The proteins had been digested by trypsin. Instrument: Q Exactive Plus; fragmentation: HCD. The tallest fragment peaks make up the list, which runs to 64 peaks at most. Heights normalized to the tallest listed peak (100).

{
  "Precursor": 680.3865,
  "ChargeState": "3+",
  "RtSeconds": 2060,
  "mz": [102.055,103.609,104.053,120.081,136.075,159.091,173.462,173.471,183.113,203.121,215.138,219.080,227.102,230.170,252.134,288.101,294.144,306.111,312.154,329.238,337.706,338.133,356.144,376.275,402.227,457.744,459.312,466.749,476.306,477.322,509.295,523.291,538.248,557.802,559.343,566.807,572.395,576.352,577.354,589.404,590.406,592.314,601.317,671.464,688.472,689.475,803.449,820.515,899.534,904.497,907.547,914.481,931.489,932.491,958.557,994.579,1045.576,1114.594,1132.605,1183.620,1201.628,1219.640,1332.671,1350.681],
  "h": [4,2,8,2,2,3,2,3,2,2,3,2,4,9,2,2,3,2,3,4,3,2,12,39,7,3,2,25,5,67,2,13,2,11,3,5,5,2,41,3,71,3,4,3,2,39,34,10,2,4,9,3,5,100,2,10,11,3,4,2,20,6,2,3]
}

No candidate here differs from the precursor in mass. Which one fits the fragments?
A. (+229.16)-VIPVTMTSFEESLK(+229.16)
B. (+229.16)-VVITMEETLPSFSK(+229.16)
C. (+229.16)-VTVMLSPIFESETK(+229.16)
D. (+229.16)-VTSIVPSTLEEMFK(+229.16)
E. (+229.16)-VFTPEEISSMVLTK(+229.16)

E

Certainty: 99%
Assignments: 102.055 = immonium E; 104.053 = immonium M; 120.081 = immonium F; 215.138 = internal LT; 219.080 = internal SM; 227.102 = internal PE; 230.170 = cleaved tag; 288.101 = internal SSM-H2O; 306.111 = internal SSM; 329.238 = b1; 338.133 = internal PEE-H2O; 356.144 = internal PEE; 376.275 = y1; 459.312 = y2-H2O; 476.306 = b2; 477.322 = y2; 559.343 = b3-H2O; 572.395 = y3-H2O; 577.354 = b3; 590.406 = y3; 671.464 = y4-H2O; 689.475 = y4; 803.449 = b5; 820.515 = y5; 904.497 = a6; 907.547 = y6; 914.481 = b6-H2O; 932.491 = b6; 994.579 = y7; 1045.576 = b7; 1114.594 = b8-H2O; 1132.605 = b8; 1201.628 = b9-H2O; 1219.640 = b9; 1332.671 = b10-H2O; 1350.681 = b10